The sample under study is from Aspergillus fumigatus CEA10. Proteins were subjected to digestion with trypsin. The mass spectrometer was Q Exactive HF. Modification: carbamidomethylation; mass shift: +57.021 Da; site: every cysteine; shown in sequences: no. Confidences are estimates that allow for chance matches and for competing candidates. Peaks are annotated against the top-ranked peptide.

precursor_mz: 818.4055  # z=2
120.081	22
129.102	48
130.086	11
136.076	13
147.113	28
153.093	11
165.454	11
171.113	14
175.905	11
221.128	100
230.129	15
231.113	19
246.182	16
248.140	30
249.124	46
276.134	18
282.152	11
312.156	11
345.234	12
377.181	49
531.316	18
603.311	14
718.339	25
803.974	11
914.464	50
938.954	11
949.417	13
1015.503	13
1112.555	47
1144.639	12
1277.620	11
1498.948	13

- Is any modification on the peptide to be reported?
  None.

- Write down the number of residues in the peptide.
  It contains 14 residues.

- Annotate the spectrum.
  y1 147.11, y2 246.18, y5 603.31, y6 718.34, y8 914.46, y9 1015.50, y10 1112.56, b2 249.12, b3 377.18, y1-H2O 129.10, y1-NH3 130.09, b2-H2O 231.11, a2 221.13, int(FQ-CO) 248.14, int(FQ) 276.13, int(PVD) 312.16, imm. F 120.08

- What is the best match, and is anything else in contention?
  1) TFQFPTPVDQDNVK, 99%

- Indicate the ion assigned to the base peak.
  m/z 221.128 is labelled a2, which refers to the first 2 residues (TF), charge 1+, minus CO.

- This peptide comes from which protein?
  Heat shock protein (HSP30, A0A229WR18), residues 140 to 153.

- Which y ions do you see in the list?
  y1, y2, y5, y6, y8, y9 and y10.

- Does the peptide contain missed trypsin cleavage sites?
  It has none.